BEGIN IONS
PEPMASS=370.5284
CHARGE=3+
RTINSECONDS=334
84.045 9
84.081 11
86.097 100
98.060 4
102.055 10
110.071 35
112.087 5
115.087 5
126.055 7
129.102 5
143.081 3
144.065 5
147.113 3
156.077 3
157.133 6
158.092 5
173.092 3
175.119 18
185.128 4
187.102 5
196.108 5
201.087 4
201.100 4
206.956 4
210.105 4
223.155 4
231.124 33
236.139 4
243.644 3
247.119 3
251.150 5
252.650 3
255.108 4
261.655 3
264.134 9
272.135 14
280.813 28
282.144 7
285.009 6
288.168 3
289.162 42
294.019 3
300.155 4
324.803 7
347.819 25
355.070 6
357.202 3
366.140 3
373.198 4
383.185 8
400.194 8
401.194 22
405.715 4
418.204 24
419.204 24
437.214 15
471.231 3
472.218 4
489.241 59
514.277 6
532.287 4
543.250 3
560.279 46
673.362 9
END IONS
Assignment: [+42.0106]-EKHLAAENR (confidence 0.75); EK[+42.0106]HLAAENR (confidence 0.10)
Organism: Mus musculus
Peak identities (first sequence): 175.119 = y1, 289.162 = y2, 418.204 = y3, 489.241 = y4, 560.279 = y5, 673.362 = y6, 405.715 = y7++, 300.155 = b2, 437.214 = b3, 158.092 = y1-NH3, 272.135 = y2-NH3, 400.194 = y3-H2O, 471.231 = y4-H2O, 472.218 = y4-NH3, 543.250 = y5-NH3, 282.144 = b2-H2O, 419.204 = b3-H2O, 210.105 = b3-H2O++, 532.287 = b4-H2O, 144.065 = a1, 115.087 = internal AA-CO, 143.081 = internal AA, 157.133 = internal LA-CO, 173.092 = internal AE-CO, 185.128 = internal LA, 201.087 = internal AE, 223.155 = internal HL-CO, 251.150 = internal HL, 84.045 = E-H2O immonium, 84.081 = K-NH3 immonium, 86.097 = L/I immonium, 102.055 = E immonium, 110.071 = H immonium, 112.087 = R-NH3 immonium

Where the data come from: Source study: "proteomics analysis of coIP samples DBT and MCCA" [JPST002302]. Organism of origin: Mus musculus. Conditions of this sample: genotype: wild type; treatment: IgG control pull-down. Proteins were proteolysed with trypsin. Measured on Q Exactive (HCD).